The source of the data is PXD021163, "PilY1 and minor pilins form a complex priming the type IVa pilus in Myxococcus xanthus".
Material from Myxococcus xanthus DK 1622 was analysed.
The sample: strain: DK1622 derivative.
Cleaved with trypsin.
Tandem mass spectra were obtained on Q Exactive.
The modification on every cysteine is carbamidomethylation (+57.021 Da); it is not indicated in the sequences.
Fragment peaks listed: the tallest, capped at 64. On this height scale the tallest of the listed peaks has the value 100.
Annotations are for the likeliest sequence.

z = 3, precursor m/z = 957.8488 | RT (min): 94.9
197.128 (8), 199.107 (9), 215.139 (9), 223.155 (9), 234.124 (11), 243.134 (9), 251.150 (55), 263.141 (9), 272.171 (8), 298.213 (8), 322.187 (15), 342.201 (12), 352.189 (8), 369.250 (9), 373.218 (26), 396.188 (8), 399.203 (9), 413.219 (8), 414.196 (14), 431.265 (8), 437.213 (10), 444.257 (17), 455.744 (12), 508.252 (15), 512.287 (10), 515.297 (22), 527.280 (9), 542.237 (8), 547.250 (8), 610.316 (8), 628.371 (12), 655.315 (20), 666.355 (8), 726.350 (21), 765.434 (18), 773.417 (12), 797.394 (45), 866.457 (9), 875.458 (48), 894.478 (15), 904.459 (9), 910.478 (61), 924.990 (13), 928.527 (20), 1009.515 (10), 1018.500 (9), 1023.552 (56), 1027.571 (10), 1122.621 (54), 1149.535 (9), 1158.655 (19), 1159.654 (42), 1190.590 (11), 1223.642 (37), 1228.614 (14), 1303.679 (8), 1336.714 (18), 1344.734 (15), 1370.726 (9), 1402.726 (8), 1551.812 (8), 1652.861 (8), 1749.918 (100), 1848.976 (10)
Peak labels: 373.218 is y3+; 444.257 is y4+; 515.297 is y5+; 628.371 is y6+; 765.434 is y7+; 894.478 is y8+; 1223.642 is y11+; 1336.714 is y12+; 1551.812 is y14+; 1652.861 is y15+; 1749.918 is y16+; 875.458 is y16++; 1848.976 is y17+; 924.990 is y17++; 251.150 is b2+; 322.187 is b3+; 437.213 is b4+; 508.252 is b5+; 655.315 is b6+; 726.350 is b7+; 797.394 is b8+; 399.203 is b8++; 910.478 is b9+; 455.744 is b9++; 1023.552 is b10+; 512.287 is b10++; 1122.621 is b11+; 866.457 is y16-H2O++; 1370.726 is y26-H2O++; 223.155 is a2+; 197.128 is int. VP; 199.107 is int. PT; 215.139 is int. LT; 298.213 is int. ALL; 369.250 is int. AALL; 414.196 is int. PTSQ; 527.280 is int. PTSQL
Candidate peptides:
- IHADAFAALLVPTSQLTVEEHLAAPTR - secure
Modifications: none
Theoretical neutral mass: 2870.5290 Da
Matched intensity: 73%
Cleavages seen: 20 of 26
Protein: Diguanylate cyclase (MXAN_5347, Q1D1H6)
Residues: 127-153
Taxon: Myxococcus xanthus
Neutral mass: 2870.525 Da
Order not fixed by the main ion series: I1-H2, S14-Q15, T17-E19, P25-R27